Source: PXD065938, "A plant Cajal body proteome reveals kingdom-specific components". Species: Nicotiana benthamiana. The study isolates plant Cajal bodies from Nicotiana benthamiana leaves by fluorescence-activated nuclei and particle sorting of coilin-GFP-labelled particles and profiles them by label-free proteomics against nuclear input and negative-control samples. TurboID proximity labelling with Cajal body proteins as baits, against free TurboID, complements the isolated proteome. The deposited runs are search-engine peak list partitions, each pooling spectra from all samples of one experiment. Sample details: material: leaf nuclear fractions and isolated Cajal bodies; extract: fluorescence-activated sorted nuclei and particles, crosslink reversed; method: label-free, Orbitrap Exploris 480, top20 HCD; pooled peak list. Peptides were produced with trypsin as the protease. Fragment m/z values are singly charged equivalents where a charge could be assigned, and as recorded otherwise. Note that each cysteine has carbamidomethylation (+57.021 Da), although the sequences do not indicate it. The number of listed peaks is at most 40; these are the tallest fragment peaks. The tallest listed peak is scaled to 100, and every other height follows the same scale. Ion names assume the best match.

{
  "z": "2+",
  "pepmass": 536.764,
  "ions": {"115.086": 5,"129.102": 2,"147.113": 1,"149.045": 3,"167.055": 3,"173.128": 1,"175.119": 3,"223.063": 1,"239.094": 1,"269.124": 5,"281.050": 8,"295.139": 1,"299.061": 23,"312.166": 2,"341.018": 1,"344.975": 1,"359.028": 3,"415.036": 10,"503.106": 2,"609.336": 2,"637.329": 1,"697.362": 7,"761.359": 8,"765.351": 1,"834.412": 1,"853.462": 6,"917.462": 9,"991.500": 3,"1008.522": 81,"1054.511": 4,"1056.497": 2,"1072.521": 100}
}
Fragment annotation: 175.119 = y1 +R, 761.359 = y6, 917.462 = y7 +R, 312.166 = b2 +[Delta:H(2)C(2)]-ER, 637.329 = b5 +PEV, 697.362 = y6-CH4SO, 853.462 = y7-CH4SO, 295.139 = b2-NH3, 834.412 = b7-CH4SO, 609.336 = a5, 1072.521 = precursor
Putative IDs: {"[Delta:H(2)C(2)]-ERPEVM[Oxidation]NR": "35%"}